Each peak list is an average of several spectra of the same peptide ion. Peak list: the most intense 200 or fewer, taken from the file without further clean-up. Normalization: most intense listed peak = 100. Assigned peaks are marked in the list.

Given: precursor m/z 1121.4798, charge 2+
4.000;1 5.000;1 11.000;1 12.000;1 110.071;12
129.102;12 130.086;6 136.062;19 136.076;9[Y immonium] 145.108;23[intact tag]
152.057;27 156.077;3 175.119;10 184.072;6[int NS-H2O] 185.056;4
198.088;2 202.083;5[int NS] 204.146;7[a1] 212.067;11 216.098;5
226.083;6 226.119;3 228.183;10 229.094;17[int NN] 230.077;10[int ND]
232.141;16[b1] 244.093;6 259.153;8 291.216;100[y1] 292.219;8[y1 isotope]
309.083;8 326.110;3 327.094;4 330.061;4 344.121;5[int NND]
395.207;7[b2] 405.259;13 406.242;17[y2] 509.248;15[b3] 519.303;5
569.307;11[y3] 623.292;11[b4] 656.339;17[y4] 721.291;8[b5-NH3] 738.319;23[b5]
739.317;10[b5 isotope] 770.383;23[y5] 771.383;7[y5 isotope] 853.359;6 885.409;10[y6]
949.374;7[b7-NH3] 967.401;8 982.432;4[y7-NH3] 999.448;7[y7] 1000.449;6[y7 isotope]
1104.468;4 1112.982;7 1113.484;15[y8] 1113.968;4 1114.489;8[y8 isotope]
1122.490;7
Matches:
* [iTRAQ4plex]-SYNNDNNYNNDNSYDK[iTRAQ4plex] (0.99)
Theoretical neutral mass: 2240.9450 Da | Intensity explained: 65% | Bonds covered: 13 of 15 | Residues whose order the peaks leave open: N6-Y8

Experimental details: Source organism: Plasmodium falciparum. Ions fragmented via HCD.